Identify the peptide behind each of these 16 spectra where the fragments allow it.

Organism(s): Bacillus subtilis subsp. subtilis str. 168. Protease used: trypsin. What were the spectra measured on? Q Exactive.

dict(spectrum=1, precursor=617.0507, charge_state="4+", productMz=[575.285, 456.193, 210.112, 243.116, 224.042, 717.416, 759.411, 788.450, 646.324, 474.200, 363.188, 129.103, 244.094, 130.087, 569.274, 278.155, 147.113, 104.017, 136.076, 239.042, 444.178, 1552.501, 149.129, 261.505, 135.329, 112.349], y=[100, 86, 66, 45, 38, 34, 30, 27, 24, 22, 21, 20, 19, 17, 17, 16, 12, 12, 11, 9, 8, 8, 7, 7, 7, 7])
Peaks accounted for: no assignments
Proposed sequence: not identified

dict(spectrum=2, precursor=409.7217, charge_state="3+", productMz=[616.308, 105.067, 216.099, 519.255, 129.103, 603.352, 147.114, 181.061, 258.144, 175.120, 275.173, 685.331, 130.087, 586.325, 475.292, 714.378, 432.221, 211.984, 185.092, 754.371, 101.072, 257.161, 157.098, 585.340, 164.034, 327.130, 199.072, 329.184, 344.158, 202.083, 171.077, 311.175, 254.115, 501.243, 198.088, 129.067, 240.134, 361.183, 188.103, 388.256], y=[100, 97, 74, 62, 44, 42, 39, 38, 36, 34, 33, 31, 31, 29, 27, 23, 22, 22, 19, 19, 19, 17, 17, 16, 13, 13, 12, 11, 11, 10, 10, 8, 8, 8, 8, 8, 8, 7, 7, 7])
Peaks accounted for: no assignments
Proposed sequence: no reliable match

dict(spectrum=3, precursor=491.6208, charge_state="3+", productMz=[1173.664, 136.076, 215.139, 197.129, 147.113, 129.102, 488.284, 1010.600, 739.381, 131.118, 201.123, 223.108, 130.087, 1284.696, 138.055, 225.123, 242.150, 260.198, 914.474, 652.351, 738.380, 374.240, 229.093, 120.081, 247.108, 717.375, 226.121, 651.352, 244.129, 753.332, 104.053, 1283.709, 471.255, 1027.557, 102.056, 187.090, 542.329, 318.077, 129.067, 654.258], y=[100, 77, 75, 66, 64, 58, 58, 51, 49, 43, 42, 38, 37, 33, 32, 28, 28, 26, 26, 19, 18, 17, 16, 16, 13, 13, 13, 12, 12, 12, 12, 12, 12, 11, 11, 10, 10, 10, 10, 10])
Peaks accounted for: no assignments
Proposed sequence: unidentified

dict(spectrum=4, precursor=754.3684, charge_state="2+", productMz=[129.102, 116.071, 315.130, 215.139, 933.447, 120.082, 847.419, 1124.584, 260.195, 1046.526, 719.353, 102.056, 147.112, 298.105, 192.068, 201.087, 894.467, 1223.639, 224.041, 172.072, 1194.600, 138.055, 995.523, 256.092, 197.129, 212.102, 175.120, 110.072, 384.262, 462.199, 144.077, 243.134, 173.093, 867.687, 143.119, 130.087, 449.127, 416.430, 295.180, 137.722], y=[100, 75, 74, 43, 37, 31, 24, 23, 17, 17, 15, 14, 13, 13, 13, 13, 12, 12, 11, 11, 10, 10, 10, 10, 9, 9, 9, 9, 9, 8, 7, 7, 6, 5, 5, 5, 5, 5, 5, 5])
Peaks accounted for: no assignments
Proposed sequence: unknown

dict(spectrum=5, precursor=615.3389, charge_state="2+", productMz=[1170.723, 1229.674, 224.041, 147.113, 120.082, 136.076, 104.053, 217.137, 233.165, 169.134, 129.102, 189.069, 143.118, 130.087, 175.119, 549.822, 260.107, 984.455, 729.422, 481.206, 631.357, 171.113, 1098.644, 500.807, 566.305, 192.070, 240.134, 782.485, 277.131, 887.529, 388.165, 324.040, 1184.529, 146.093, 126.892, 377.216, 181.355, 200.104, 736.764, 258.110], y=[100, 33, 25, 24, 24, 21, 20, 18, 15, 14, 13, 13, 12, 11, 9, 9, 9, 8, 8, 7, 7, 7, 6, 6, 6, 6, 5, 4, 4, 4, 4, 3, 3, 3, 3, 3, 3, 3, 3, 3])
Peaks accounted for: no assignments
Proposed sequence: not identified

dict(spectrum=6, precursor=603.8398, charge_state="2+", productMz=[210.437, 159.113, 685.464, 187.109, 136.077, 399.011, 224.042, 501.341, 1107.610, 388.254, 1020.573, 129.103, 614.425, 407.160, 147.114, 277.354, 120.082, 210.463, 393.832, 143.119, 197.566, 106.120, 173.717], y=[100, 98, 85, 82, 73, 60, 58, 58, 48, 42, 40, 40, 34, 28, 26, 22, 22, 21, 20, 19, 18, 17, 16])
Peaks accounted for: 159.11 = a2 | 187.11 = b2 | 1107.61 = y10 | 1020.57 = y9 | 129.10 = y1-H2O | 147.11 = y1 | 120.08 = F immonium
Proposed sequence: VSGIGEKLFEK
Assignment confidence: likely, 75%
Runners-up: -

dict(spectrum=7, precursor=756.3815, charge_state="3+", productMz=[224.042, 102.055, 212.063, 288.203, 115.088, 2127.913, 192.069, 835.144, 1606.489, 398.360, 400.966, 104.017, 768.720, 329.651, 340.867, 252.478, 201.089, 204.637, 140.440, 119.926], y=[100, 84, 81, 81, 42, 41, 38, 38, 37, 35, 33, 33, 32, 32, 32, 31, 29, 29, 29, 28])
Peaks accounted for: no assignments
Proposed sequence: unassigned

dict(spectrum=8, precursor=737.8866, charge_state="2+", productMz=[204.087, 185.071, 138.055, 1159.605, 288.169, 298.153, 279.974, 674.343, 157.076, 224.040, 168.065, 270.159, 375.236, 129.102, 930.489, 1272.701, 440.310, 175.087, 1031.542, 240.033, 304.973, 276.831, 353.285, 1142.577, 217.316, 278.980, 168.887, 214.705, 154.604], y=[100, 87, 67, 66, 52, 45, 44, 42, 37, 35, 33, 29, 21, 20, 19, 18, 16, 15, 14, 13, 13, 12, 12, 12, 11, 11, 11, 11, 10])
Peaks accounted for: no assignments
Proposed sequence: no confident match

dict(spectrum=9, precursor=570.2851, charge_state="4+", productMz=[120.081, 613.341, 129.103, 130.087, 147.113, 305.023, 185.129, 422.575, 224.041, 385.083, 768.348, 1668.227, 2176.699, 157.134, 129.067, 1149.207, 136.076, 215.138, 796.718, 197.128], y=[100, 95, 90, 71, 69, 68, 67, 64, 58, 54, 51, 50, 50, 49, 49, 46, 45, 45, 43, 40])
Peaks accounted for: no assignments
Proposed sequence: no peptide assigned

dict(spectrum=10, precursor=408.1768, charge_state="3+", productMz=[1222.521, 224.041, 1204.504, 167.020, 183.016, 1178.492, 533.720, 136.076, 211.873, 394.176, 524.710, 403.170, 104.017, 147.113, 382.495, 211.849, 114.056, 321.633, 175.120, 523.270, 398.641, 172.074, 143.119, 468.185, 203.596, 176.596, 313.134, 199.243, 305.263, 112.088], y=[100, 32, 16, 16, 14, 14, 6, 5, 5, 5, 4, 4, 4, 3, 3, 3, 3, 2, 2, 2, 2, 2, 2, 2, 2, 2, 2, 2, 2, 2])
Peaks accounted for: no assignments
Proposed sequence: unknown

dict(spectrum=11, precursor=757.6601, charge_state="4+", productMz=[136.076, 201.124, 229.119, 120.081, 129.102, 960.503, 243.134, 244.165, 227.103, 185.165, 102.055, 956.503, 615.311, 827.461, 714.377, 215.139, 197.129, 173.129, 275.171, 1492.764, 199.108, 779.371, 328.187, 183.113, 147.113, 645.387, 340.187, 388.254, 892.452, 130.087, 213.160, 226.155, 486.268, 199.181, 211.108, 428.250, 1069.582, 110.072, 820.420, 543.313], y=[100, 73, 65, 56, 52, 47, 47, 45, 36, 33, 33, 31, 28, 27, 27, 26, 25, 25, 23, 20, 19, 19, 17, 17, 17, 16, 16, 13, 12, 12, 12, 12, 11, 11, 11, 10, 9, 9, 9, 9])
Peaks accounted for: no assignments
Proposed sequence: not identified

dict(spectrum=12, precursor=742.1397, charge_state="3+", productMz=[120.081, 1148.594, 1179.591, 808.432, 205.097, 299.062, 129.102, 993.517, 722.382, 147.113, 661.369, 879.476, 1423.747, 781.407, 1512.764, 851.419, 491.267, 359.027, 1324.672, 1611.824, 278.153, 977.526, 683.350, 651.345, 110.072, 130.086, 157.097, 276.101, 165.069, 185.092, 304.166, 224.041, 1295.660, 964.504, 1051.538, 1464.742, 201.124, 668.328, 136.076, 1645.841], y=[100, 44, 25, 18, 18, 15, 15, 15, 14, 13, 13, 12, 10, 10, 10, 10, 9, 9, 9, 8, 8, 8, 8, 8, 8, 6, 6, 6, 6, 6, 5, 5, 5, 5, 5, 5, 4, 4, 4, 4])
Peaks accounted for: no assignments
Proposed sequence: no reliable match

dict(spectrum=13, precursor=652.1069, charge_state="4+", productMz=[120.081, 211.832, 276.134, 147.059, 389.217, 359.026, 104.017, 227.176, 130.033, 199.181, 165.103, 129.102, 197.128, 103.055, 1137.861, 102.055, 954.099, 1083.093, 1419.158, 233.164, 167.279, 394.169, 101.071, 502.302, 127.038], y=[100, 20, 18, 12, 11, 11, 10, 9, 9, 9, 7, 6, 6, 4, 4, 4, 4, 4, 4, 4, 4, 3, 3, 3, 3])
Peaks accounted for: no assignments
Proposed sequence: none found

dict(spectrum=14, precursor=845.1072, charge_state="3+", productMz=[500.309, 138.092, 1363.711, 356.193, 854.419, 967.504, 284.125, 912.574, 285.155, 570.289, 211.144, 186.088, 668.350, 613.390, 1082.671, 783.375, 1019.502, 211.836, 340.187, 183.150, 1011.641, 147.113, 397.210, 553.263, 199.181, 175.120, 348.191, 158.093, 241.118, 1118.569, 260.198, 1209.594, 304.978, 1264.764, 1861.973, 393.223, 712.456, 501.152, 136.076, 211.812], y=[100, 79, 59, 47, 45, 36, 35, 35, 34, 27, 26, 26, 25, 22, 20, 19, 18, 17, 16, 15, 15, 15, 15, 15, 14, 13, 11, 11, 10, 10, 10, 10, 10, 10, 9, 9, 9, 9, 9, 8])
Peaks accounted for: 1363.71 = y12 | 356.19 = b4 | 854.42 = y7 | 967.50 = y8 | 284.13 = int(EPG) | 285.16 = b3 | 186.09 = b2 | 668.35 = y5 | 783.38 = y6 | 340.19 = int(PLE) | 397.21 = int(LEPG) | 175.12 = y1 | 348.19 = int(AIY) | 158.09 = a2 | 393.22 = y3 | 136.08 = Y immonium
Proposed sequence: NAVAIYAQPLEPGELLADQFFAR
Assignment confidence: very likely, 90%
Runners-up: -
Molecular formula: C117H177N29O34
Theoretical neutral mass: 2532.3013 Da
Share of listed intensity explained: 45%

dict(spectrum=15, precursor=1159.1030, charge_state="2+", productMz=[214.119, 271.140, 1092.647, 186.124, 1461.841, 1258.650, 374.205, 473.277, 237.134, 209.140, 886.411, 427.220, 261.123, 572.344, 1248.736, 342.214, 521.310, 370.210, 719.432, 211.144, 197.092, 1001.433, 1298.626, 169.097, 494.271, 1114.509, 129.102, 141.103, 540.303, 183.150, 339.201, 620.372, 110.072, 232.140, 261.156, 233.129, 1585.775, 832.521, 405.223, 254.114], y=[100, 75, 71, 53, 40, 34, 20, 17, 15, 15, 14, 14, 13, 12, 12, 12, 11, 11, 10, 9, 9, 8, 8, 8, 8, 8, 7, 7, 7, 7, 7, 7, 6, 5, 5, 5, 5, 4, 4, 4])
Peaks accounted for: no assignments
Proposed sequence: unknown

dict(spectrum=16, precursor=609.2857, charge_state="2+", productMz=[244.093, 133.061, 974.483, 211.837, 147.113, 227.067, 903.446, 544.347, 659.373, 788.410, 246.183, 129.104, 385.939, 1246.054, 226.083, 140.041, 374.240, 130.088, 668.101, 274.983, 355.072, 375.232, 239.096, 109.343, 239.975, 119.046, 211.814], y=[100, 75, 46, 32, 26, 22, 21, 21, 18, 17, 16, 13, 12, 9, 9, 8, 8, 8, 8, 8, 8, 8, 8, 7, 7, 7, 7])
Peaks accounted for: 244.09 = b3 | 974.48 = y8 | 147.11 = y1 | 246.18 = y2 | 129.10 = y1-H2O | 226.08 = b3-H2O | 130.09 = y1-NH3
Proposed sequence: AGDEENADK[Acetyl]VK
Assignment confidence: very likely, 90%
Runners-up: -
Molecular formula: C49H80N14O22
Theoretical neutral mass: 1216.5572 Da
Share of listed intensity explained: 41%